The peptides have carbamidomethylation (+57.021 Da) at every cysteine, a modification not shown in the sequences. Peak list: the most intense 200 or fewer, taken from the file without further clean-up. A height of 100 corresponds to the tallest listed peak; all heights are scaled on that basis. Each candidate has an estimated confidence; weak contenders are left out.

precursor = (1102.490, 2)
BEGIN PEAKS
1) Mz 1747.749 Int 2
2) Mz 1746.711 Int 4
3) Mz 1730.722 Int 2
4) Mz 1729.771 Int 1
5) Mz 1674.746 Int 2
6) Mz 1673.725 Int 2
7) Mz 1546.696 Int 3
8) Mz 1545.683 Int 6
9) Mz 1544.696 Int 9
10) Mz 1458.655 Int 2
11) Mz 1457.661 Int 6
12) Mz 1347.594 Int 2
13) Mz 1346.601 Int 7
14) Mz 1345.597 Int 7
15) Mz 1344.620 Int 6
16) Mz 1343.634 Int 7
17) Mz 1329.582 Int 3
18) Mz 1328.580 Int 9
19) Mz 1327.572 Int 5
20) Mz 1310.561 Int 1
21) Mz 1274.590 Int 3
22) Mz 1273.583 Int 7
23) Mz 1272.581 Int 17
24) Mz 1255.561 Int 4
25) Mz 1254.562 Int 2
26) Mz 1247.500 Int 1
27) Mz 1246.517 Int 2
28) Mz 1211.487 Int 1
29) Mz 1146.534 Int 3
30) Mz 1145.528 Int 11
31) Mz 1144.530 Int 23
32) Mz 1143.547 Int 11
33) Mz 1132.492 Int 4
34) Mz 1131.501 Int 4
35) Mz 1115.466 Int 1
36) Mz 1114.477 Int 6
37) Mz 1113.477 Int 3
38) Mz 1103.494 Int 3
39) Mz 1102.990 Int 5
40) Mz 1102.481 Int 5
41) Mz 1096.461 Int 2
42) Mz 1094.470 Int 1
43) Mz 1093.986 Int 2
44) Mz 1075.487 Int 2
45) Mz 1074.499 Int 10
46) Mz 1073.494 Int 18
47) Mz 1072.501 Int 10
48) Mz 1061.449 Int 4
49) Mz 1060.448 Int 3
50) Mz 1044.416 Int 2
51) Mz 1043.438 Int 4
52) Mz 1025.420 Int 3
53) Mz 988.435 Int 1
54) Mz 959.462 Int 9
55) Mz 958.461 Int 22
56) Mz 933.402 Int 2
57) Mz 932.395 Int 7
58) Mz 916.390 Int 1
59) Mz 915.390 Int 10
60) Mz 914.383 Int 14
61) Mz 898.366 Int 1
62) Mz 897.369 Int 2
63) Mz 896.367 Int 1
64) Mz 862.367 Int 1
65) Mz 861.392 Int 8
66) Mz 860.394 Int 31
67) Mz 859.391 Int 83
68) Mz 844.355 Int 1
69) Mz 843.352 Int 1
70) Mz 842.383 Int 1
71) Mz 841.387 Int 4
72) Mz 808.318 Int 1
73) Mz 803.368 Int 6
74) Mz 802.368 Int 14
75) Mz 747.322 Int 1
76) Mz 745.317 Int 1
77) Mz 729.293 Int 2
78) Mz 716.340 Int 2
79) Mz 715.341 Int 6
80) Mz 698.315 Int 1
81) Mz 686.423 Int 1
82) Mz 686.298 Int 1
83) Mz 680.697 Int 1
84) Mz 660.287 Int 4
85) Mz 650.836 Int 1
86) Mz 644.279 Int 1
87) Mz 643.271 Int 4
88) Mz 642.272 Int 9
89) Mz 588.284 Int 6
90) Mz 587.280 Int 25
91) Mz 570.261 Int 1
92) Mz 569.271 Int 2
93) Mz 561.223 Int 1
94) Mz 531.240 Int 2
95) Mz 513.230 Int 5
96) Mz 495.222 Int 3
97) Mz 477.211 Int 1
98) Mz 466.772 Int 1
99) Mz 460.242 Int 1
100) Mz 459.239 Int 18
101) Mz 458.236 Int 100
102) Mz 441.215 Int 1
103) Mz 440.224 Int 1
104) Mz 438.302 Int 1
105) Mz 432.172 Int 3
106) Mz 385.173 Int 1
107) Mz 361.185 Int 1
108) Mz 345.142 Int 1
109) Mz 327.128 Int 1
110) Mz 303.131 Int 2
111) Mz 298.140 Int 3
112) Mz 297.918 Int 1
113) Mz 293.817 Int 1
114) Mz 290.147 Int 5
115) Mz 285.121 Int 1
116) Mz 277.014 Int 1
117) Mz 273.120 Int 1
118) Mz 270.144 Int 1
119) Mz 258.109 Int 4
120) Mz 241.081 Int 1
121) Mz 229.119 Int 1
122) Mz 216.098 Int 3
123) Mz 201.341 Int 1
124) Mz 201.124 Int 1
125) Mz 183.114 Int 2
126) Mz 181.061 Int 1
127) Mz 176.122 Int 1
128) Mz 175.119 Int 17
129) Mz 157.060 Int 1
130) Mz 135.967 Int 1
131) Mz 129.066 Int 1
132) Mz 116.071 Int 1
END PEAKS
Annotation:
175.12	y1
290.15	y2
361.19	y3
458.24	y4
587.28	y5
715.34	y6
802.37	y7
859.39	y8
958.46	y9
1073.49	y10
1144.53	y11
1272.58	y12
1343.63	y13
1457.66	y14
1544.70	y15
1673.73	y16
988.44	y19^2
229.12	b2
531.24	b5
660.29	b6
747.32	b7
932.40	b9
1060.45	b10
1131.50	b11
1246.52	b12
1345.60	b13
273.12	y2-NH3
440.22	y4-H2O
441.22	y4-NH3
569.27	y5-H2O
570.26	y5-NH3
698.32	y6-NH3
841.39	y8-H2O
1254.56	y12-H2O
1255.56	y12-NH3
298.14	b3-H2O
385.17	b4-H2O
513.23	b5-H2O
642.27	b6-H2O
729.29	b7-H2O
843.35	b8-H2O
914.38	b9-H2O
1043.44	b10-NH3
1113.48	b11-H2O
1114.48	b11-NH3
1327.57	b13-H2O
1328.58	b13-NH3
201.12	a2
1103.49	a11
1093.99	parent-NH3^2
216.10	int. SQ
258.11	int. QE
285.12	int. SSQ-H2O
303.13	int. SSQ
327.13	int. SQE-H2O
345.14	int. SQE
432.17	int. SSQE
176.12	y1 iso1
459.24	y4 iso1
460.24	y4 iso2
588.28	y5 iso1
643.27	b6-H2O iso1
644.28	b6-H2O iso2
716.34	y6 iso1
803.37	y7 iso1
842.38	y8-H2O iso1
860.39	y8 iso1
861.39	y8 iso2
915.39	b9-H2O iso1
916.39	b9-H2O iso2
933.40	b9 iso1
959.46	y9 iso1
1074.50	y10 iso1
1145.53	y11 iso1
1146.53	y11 iso2
1273.58	y12 iso1
1274.59	y12 iso2
1329.58	b13-NH3 iso1
1346.60	b13 iso1
1347.59	b13 iso2
1458.66	y14 iso1
Sequence: EVSSQESNAQAN(+0.98)VGSQEPADR
P(correct): 0.75
Next best: EVSSQESNAQ(+0.98)ANVGSQEPADR, probability 0.25
Protein match: Cyclic nucleotide-gated channel alpha-3 (CNGA3, Q16281); Residues: 109-129; Taxon: Homo sapiens; Observed mass: 2202.965 Da

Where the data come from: Organism(s): Homo sapiens. Digestion: trypsin. Fragmentation was carried out by HCD.